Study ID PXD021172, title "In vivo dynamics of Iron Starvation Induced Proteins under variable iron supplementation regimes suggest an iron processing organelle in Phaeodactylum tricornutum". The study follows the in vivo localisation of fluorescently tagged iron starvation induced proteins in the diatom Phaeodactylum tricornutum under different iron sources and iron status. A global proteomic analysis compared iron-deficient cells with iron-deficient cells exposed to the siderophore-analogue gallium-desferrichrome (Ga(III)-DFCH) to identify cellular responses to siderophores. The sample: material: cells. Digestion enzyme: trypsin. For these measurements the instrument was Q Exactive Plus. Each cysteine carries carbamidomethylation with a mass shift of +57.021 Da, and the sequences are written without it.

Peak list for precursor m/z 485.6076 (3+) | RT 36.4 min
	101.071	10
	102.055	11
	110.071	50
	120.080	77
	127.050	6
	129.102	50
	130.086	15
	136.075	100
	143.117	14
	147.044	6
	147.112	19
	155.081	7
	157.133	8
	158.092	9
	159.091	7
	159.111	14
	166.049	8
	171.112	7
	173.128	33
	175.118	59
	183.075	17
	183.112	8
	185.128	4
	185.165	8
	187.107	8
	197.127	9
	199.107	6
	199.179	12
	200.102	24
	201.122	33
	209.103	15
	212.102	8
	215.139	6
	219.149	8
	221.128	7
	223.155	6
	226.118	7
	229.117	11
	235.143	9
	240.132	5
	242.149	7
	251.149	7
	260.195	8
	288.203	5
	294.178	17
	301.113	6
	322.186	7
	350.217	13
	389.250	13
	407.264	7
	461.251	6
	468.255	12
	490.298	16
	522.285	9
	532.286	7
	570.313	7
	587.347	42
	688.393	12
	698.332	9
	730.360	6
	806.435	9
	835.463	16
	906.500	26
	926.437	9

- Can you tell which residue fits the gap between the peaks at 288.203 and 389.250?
  The residue mass of threonine (T) is 101.048, which matches the gap of 101.047.

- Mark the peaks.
  101.071,imm(Q)
110.071,imm(H)
120.080,imm(F)
158.092,y1-NH3
171.112,internal TP-CO
175.118,y1
183.075,b2-NH3
197.127,internal TI-H2O
199.107,internal TP
200.102,b2
209.103,internal HA
215.139,internal TI
223.155,internal LH-CO
251.149,internal LH
288.203,y2
294.178,y5^2+
322.186,internal LHA
350.217,internal VLH
389.250,y3
490.298,y4
522.285,y9^2+
532.286,b5-NH3
587.347,y5
688.393,y6
835.463,y7
906.500,y8

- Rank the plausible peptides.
  1) AQVLHAFTPTTIR [99%]

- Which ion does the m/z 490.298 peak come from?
  The signal at m/z 490.298 is annotated y4: the last 4 residues (TTIR), charge 1+.

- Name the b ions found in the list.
  b2.

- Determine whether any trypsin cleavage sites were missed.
  No.